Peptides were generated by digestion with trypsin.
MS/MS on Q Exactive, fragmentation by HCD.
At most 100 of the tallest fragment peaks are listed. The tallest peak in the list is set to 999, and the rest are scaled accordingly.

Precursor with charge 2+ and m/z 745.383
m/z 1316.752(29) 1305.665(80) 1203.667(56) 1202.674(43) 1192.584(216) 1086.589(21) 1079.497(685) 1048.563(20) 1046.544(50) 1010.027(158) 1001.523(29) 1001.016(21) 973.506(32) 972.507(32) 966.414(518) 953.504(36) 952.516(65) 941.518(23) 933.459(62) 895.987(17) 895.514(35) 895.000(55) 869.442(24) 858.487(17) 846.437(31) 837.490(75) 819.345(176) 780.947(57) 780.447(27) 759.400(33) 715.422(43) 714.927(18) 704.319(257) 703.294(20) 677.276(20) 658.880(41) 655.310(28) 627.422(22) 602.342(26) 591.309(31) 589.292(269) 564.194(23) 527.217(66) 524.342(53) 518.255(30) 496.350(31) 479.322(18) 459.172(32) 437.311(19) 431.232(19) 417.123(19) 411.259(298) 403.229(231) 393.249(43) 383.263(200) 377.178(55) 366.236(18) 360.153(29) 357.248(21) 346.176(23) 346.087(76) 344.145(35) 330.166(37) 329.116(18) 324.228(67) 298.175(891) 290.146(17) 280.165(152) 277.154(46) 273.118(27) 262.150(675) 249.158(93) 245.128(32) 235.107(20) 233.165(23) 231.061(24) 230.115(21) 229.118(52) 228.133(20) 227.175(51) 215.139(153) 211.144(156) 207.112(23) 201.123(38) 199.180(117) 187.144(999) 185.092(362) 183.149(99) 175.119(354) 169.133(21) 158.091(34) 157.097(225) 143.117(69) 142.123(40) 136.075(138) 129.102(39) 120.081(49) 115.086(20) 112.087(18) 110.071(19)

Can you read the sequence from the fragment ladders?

Precursor at m/z 745.383 and 2+, hence neutral mass 1488.751 Da.

From the C-terminus, the y series, with water plus one proton (19.018) as its origin:
y1 175.119: +156.101 = R
y2 290.146: +115.027 = D
y3 403.229: +113.083 = L/I
y4 518.255: +115.026 = D
y5 589.292: +71.037 = A
y6 704.319: +115.027 = D
y7 819.345: +115.026 = D
y8 966.414: +147.069 = F
y9 1079.497: +113.083 = L/I
y10 1192.584: +113.087 = L/I
y11 1305.665: +113.081 = L/I
MH+ minus the last y ion: 184.09 = possibly P + S (order not shown)

The b series is read from the N-terminus and starts from a proton (1.007):
b2 185.092: +184.085 = possibly P + S (order not shown)
b3 298.175: +113.083 = L/I
b4 411.259: +113.084 = L/I
b5 524.342: +113.083 = L/I
b 972.507: +448.165 = a gap, left open

What the steps support is <184.085>LLLFDDADLDR; they leave the rest open. L is written for L/I.

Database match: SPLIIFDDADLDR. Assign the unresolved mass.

SP weighs 184.085, for the gap of 184.085.
Peptide mass: 1488.746 Da (calculated).

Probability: 99%
Identified fragments: 175.119 [y1] | 290.146 [y2] | 403.229 [y3] | 518.255 [y4] | 589.292 [y5] | 704.319 [y6] | 819.345 [y7] | 966.414 [y8] | 1079.497 [y9] | 1192.584 [y10] | 1305.665 [y11] | 185.092 [b2] | 298.175 [b3] | 411.259 [b4] | 524.342 [b5] | 972.507 [b9] | 158.091 [y1-NH3] | 273.118 [y2-NH3] | 280.165 [b3-H2O] | 393.249 [b4-H2O] | 157.097 [a2] | 383.263 [a4] | 496.350 [a5] | 183.149 [int. PL-CO] | 199.180 [int. LI-CO] | 201.123 [int. DL-CO] | 211.144 [int. PL] | 227.175 [int. LI] | 229.118 [int. DL] | 231.061 [int. DD] | 324.228 [int. PLI] | 344.145 [int. DLD] | 417.123 [int. DDAD] | 437.311 [int. PLII] | 112.087 [Imm-R-NH3] | 120.081 [Imm-F] | 973.506 [b9 M+1]